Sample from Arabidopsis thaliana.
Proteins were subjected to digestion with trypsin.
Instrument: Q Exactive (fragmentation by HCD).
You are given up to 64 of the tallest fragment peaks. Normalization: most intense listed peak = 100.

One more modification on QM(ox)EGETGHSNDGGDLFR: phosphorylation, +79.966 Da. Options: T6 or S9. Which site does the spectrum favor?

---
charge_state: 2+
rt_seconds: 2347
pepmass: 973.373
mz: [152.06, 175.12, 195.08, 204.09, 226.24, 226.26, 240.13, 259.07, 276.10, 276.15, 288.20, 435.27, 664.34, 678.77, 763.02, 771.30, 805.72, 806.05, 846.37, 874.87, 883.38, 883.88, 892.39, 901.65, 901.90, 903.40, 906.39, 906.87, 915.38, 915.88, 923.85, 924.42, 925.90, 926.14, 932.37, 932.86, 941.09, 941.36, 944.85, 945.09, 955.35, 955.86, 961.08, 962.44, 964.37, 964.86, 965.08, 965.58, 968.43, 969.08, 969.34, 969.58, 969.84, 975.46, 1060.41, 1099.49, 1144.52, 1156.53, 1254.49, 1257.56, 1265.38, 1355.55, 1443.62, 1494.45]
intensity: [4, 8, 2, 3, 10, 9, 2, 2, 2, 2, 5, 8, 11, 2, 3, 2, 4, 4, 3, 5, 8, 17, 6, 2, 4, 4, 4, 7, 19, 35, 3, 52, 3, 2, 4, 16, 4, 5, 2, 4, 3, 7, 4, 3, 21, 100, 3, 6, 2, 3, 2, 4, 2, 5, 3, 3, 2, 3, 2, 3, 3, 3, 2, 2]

site: S9 | peptide: QM(ox)EGETGHS(ph)NDGGDLFR. ion(s): y9 at 1060.41 and y11 at 1254.49 | fits: S9 | does not fit: T6.

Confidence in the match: 99%
Assigned peaks:
ion	m/z
p-NH3++	964.86
p-H2O++	964.37
y6	664.34
y3	435.27
y1	175.12
y12-H3PO4	1257.56
y9	1060.41
y10-H3PO4	1099.49
y12	1355.55
b11-NH3	1265.38
b9-H3PO4	955.35
y9-H3PO4	962.44
y11	1254.49
b2-NH3	259.07
y14++	771.30
b2	276.10
y14-H3PO4	1443.62
b14-NH3	1494.45